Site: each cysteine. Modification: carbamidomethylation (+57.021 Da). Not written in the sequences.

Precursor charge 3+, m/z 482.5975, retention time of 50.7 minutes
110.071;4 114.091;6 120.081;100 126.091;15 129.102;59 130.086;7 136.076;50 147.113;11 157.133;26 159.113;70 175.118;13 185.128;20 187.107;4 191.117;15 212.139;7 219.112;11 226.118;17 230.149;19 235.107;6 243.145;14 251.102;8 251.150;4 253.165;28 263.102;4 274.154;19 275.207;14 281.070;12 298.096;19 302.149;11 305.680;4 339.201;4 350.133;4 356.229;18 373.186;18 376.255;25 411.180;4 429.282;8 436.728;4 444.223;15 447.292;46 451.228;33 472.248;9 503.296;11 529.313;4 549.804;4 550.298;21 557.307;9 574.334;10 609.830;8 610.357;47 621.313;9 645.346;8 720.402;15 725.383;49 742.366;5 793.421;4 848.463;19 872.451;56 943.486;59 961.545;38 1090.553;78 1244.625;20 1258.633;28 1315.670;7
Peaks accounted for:
120.081 → F immonium
1090.553 → y9
129.102 → y1-18
943.486 → y8
872.451 → y7
136.076 → Y immonium
725.383 → y6
610.357 → y5
447.292 → y4
157.133 → a2
376.255 → y3
1244.625 → y10-17
185.128 → b2
230.149 → internal TK
356.229 → b3
191.117 → internal FA-28
275.207 → y2
243.145 → b4-18^2
147.113 → y1
219.112 → internal FA
503.296 → b4
574.334 → b5
472.248 → y8^2
557.307 → b5-17
429.282 → y4-18
130.086 → y1-17
212.139 → internal TK-18
1315.670 → y11-17
235.107 → internal YA
305.680 → y5^2
263.102 → internal FD
339.201 → b3-17
436.728 → y7^2
350.133 → internal DYA
Interpretation: IAK[Carbamyl]FAFDYATKK
Conf.: 0.60
Other candidates: [Carbamyl]-IAKFAFDYATKK, probability 0.25
Protein: Isocitrate dehydrogenase [NAD] subunit, mitochondrial (Idh3b, Q91VA7); Position in protein: 196-207; Species: Mus musculus

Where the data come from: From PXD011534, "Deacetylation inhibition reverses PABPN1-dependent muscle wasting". The sample under study is from Mus musculus. Conditions of this sample: genotype: PABPN1 knockdown (shRNA); extract: acetyl-lysine peptide enrichment. Peptides were produced with trypsin as the protease. Spectra were acquired on Q Exactive.